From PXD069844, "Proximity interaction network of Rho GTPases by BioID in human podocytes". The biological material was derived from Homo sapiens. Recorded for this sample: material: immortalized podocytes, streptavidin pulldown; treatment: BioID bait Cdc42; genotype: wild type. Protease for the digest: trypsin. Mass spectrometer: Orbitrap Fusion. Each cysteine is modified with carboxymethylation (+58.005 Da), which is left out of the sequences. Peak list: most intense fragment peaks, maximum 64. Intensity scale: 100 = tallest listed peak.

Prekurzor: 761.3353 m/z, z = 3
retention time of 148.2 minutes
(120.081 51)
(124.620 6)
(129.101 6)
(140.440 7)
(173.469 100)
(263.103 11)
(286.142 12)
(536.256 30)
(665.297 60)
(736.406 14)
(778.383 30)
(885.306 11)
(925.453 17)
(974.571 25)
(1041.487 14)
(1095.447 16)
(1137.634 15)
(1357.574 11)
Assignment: ETEDGHESPLFDFIESCLR (confidence 90%)
Theoretical neutral mass: 2280.9845 Da | Bond coverage: 6 of 18 | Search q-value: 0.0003 | Order not fixed by the main ion series: E1-S8, P9-L10, F11-D12, S16-R19
Annotation:
(120.081 51) [immonium F]
(124.620 6) [?]
(129.101 6) [?]
(140.440 7) [?]
(173.469 100) [?]
(263.103 11) [int FD]
(286.142 12) [?]
(536.256 30) [y4+]
(665.297 60) [y5+]
(736.406 14) [?]
(778.383 30) [y6+]
(885.306 11) [b8+]
(925.453 17) [y7+]
(974.571 25) [?]
(1041.487 14) [?]
(1095.447 16) [b10+]
(1137.634 15) [?]
(1357.574 11) [b12+]